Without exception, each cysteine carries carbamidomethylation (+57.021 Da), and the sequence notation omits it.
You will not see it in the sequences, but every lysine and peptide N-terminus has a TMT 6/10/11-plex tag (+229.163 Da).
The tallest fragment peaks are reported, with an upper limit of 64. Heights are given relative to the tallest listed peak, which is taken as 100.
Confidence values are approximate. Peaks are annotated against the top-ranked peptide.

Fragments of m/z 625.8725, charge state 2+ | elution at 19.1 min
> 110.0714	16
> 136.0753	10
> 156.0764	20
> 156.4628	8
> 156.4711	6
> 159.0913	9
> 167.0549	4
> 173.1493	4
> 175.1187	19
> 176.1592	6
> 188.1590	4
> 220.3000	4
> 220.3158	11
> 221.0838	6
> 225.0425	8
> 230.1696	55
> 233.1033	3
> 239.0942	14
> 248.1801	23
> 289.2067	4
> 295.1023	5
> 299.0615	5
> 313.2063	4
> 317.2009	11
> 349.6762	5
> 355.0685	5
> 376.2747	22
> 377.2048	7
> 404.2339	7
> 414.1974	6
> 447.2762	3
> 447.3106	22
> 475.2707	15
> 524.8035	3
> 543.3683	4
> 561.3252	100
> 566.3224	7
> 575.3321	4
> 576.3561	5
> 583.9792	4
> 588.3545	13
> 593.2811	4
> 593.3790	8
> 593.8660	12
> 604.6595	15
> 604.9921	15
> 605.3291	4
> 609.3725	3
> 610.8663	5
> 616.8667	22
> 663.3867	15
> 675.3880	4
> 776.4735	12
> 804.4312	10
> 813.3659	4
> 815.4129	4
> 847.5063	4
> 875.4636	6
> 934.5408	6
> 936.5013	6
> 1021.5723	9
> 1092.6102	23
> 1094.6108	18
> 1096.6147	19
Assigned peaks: whole tag = 230.1696; a1 = 289.2067; b1 = 317.2009; y1 = 376.2747; b2 = 404.2339; a3 = 447.2762; y2 = 447.3106; b3 = 475.2707; y3 = 576.3561; b4 = 588.3545; parent-H2O 2+ = 616.8667; y4 = 663.3867; b5 = 675.3880; y5 = 776.4735; b6 = 804.4312; y6 = 847.5063; b7 = 875.4636; y7 = 934.5408
Peptide call: SSALSEAK
Match confidence: confident, 99%
PTMs: only the fixed ones
Monoisotopic mass: 1249.7284 Da
Intensity explained: 33%
Backbone bonds with an ion: 7 of 7
Observed mass: 1249.730 Da
Stretches of unproven order: none

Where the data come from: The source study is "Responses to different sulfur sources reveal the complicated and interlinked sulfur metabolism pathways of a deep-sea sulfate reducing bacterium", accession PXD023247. Sample from Oceanidesulfovibrio marinus. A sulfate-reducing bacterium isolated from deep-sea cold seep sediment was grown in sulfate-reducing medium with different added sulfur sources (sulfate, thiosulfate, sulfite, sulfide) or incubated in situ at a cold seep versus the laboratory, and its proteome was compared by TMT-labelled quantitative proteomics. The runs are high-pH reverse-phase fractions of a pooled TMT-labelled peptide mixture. The sample: run type: fraction series; strain: CS1; material: cells. The digest was prepared with trypsin. Fragmentation was carried out by HCD, with Q Exactive Plus as the instrument.